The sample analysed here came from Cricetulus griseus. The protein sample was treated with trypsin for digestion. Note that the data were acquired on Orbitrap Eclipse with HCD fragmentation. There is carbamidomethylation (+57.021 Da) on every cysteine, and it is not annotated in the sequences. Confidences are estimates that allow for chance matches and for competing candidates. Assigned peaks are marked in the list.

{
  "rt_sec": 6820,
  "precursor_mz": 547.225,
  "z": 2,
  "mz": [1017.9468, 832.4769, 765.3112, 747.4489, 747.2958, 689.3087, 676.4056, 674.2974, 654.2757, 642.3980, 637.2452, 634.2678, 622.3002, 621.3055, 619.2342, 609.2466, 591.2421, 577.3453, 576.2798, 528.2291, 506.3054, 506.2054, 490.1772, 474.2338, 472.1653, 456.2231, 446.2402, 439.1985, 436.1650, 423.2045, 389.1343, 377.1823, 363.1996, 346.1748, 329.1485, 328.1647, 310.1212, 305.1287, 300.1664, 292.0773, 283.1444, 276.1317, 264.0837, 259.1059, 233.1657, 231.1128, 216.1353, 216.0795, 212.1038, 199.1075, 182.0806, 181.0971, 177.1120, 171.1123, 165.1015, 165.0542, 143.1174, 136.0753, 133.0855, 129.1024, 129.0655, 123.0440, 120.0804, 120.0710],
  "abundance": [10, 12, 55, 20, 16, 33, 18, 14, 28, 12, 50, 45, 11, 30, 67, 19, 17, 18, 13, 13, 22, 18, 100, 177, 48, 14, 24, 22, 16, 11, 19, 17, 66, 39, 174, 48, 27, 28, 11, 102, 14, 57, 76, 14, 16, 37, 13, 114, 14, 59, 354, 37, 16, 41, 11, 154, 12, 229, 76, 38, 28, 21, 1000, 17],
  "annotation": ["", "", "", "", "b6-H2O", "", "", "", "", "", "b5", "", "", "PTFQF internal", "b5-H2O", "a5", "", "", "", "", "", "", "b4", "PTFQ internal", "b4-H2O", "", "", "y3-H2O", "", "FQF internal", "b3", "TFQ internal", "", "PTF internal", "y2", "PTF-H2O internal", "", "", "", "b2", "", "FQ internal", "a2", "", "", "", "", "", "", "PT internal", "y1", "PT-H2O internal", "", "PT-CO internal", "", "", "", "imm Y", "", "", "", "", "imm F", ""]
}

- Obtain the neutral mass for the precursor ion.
  1092.435 Da, the result of (m/z minus 1.00728) times 2.

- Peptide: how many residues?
  Length: 8 residues.

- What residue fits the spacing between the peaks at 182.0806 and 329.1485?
  Difference 147.0679, in line with phenylalanine (F) (residue mass 147.0684).

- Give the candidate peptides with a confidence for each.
  CMPTFQFY (firm)

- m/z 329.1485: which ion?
  The signal at m/z 329.1485 is annotated y2: the last 2 residues (FY), charge 1+.

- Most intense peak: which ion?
  The peak at m/z 120.0804 is the ion imm F, which here means the immonium ion of phenylalanine.

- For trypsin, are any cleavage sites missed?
  Zero missed sites.

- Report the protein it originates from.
  Thioredoxin (Txn, A0A8C2LND3), residues 73 to 80.